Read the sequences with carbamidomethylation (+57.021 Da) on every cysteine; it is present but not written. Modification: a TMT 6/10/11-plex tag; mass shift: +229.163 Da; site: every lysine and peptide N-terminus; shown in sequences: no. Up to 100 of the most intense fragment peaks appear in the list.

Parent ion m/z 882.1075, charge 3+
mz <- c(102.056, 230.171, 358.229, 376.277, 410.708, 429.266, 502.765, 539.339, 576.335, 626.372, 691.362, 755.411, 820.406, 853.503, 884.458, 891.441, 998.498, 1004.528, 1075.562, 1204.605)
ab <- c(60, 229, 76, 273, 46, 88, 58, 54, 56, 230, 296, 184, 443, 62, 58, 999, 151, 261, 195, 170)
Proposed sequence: QAFDEAIAELDTLNEESYK
Probability: 90%
Competing matches: none found
Mods: only the fixed ones; Elemental formula: C111[13C]8H184N24[15N]2O41; Mass error: -11.9 ppm; Bond coverage: 15 of 18; Protein: 14-3-3 protein theta (ywhaqb, Q803M8); Protein positions: 194-212; Taxon: Danio rerio; Observed mass: 2643.301 Da; Residues whose order the peaks leave open: L10-L13
Explained peaks:
b6	891.441
b5	820.406
b4	691.362
y1	376.277
b7	1004.528
y3	626.372
cleaved tag	230.171
b8	1075.562
y4	755.411
b9	1204.605
y6	998.498
b2	429.266
b1	358.229
E immonium	102.056
y5	884.458
b3	576.335
y2	539.339

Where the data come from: The sample is from Danio rerio. Digestion enzyme: trypsin. Mass spectrometer used: Q Exactive.